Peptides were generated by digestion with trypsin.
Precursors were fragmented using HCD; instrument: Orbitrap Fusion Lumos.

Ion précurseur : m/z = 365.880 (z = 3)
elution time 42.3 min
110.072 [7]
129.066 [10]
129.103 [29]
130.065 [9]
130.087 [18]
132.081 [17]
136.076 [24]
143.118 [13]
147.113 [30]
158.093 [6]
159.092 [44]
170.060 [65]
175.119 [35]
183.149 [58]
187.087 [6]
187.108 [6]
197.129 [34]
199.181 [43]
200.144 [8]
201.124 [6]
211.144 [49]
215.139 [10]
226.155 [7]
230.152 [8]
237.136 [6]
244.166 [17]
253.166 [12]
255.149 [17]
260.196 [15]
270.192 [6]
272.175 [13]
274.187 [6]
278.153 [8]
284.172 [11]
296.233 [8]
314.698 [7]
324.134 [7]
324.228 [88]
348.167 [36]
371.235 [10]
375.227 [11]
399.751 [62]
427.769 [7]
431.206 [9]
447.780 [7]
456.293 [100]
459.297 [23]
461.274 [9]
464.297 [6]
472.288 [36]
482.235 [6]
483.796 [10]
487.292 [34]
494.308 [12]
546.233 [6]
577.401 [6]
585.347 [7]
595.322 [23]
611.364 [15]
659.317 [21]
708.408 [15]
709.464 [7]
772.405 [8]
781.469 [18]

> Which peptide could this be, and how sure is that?
IIPILDM(ox)HK
Probability: 0.98

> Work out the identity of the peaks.
110.072 (imm H), 129.103 (y1-H2O), 130.087 (y1-NH3), 147.113 (y1), 199.181 (a2), 284.172 (y2), 296.233 (a3), 324.228 (b3), 431.206 (y3), 482.235 (y4-CH4SO), 546.233 (y4), 595.322 (y5-CH4SO), 659.317 (y5), 708.408 (y6-CH4SO), 772.405 (y6)

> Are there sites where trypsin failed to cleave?
Zero missed sites.